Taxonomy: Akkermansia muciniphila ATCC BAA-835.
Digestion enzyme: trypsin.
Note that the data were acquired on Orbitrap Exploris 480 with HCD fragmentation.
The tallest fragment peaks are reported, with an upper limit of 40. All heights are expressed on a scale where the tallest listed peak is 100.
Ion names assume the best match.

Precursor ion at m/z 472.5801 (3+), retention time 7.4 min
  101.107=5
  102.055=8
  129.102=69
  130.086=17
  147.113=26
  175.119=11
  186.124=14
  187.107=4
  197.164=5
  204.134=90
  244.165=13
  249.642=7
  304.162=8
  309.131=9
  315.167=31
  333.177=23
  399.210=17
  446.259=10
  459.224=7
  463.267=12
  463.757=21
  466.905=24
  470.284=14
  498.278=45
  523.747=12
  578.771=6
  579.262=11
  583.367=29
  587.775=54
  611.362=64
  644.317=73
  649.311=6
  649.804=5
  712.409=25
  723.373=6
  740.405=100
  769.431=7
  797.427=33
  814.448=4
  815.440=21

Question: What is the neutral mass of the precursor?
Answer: By the relation M = (m/z − 1.00728) × 3, M is 1414.718 Da.

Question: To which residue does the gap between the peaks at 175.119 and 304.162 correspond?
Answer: Gap: 129.043 | Match: glutamate (E) | Residue mass: 129.043

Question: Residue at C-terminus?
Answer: Residue: arginine (R).

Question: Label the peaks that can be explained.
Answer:
101.107 a1
102.055 imm. E
175.119 y1
304.162 y2
459.224 y7^2
466.905 prec-17^3
523.747 y8^2
578.771 y9-18^2
579.262 y9-17^2
587.775 y9^2
644.317 y10^2

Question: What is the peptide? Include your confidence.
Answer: KLQEQAEREER
ID confidence: 0.99
Likely interfering peptide: RNQVIEGK (2+), giving y1 147.113, y2 204.134, y3 333.177, b3 399.210, y4 446.259, b4 498.278, b5 611.362, b6 740.405, b7 797.427